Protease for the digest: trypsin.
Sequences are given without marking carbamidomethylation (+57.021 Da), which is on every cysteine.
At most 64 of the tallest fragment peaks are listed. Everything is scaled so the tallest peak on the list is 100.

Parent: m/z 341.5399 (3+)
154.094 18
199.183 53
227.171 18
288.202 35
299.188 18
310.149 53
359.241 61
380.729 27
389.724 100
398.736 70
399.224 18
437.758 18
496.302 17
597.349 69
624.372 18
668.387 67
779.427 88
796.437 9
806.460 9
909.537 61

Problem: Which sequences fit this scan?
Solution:
1. LLQATHAIR (confidence 0.99)

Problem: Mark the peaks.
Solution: {"389.724": "y7-H2O 2+", "779.427": "y7-NH3", "398.736": "y7 2+", "597.349": "y5", "668.387": "y6", "909.537": "y8", "359.241": "y3", "199.183": "a2", "310.149": "int ATH", "288.202": "y2", "227.171": "b2", "299.188": "y5 2+", "496.302": "y4", "796.437": "y7"}